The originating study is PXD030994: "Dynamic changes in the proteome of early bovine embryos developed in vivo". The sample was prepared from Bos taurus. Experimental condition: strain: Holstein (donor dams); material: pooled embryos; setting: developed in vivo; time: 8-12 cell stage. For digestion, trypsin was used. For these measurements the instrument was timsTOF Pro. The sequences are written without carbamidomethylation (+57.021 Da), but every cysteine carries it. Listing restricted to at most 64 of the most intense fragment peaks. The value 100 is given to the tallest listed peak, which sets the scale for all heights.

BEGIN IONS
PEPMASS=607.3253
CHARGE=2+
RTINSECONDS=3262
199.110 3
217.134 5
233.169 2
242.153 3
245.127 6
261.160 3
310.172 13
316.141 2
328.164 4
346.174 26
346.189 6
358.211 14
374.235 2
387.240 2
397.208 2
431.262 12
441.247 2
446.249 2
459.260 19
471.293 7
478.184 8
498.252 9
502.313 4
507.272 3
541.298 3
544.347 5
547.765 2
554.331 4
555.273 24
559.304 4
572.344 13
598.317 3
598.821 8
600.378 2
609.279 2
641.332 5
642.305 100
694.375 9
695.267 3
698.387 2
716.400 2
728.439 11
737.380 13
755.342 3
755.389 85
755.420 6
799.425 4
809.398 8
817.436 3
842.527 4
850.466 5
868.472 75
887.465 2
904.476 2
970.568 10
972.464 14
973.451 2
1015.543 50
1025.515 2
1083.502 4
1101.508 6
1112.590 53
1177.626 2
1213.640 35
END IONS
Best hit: TPFLLSGTSYK (confidence 99%)
Modified residues: none
Molecular formula: C57H88N12O17
Calculated monoisotopic mass: 1212.6390 Da
Explained intensity: 82%
Protein: Trifunctional enzyme subunit beta, mitochondrial (HADHB, O46629)
Observed mass: 1212.636 Da
Peak identities: 199.110 (b2+), 217.134 (internal PF-CO), 245.127 (internal PF), 261.160 (internal FL), 310.172 (y2+), 328.164 (b3-H2O+), 346.174 (b3+), 358.211 (internal PFL), 397.208 (y3+), 431.262 (a4+), 441.247 (b4-H2O+), 459.260 (b4+), 471.293 (internal PFLL), 498.252 (y4+), 544.347 (a5+), 554.331 (b5-H2O+), 555.273 (y5+), 572.344 (b5+), 598.317 (parent-H2O++), 598.821 (parent-NH3++), 642.305 (y6+), 698.387 (b7-H2O+), 716.400 (b7+), 737.380 (y7-H2O+), 755.389 (y7+), 799.425 (b8-H2O+), 817.436 (b8+), 850.466 (y8-H2O+), 868.472 (y8+), 904.476 (b9+), 1015.543 (y9+), 1112.590 (y10+), 1213.640 (parent+)
Further peaks fit a co-eluting peptide: IEYDTFGELK [z=2] - 694.375 (y6+), 809.398 (y7+), 972.464 (y8+), 1101.508 (y9+)